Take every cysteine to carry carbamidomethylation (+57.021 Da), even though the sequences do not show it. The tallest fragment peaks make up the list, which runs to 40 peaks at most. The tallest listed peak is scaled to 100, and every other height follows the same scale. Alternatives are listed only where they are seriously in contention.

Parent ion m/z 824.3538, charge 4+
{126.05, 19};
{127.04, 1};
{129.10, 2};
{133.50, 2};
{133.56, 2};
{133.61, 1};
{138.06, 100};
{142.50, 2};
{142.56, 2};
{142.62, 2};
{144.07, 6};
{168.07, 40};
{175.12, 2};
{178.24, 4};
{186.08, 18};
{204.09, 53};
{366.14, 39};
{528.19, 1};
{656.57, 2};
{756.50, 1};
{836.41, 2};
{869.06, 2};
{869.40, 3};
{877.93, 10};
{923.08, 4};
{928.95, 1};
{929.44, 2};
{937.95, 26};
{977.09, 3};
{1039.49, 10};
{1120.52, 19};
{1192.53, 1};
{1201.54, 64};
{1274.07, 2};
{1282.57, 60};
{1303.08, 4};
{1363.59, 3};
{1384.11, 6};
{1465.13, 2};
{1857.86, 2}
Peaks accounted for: no ion series assigned
Proposed sequence: unassigned

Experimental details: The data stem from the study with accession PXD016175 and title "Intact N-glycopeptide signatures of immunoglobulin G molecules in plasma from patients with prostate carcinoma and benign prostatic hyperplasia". This one is from Homo sapiens. The proteins had been digested by trypsin. Note that the data were acquired on Orbitrap Fusion Lumos with HCD fragmentation.